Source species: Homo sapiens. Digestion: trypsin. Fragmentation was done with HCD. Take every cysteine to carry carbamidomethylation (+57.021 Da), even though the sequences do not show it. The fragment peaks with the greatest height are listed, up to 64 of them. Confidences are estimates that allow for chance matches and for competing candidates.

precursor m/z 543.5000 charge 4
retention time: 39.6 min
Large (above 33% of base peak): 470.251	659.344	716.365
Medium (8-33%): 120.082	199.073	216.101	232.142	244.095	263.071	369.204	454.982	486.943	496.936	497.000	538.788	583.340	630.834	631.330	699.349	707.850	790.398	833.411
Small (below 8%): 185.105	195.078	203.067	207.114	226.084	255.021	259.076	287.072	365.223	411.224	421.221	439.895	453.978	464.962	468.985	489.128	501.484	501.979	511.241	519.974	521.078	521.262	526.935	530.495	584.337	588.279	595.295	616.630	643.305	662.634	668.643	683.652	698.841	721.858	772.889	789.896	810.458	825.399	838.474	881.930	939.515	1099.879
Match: NEM(+15.99)DSFNGPSHENIITHGR - 99%
Formula: C89H135N29O33S | Matched intensity: 65% | Bonds covered: 13 of 18 | Protein's organism: Homo sapiens | Measured neutral mass: 2169.971 Da | Stretches of unproven order: N1-E2, M3-D4, P9-S10, N13-I14, G18-R19
Fragment annotation: {"y4": 470.251, "y12++": 659.344, "y13++": 716.365, "y3": 369.204, "a2": 216.101, "y5": 583.340, "b2": 244.095, "y11++ iso1": 631.330, "imm. F": 120.082, "y11++": 630.834, "y13-NH3++": 707.850, "y15++": 833.411, "y2": 232.142, "internal M(+15.99)D": 263.071, "y9++": 538.788, "y8": 939.515, "y16-H2O++": 881.930, "y12+++": 439.895, "b2-H2O": 226.084, "y7": 810.458, "y14+++": 526.935, "y14++": 789.896, "y3++": 185.105, "y17+++": 643.305, "internal DS": 203.067, "b4-NH3": 489.128}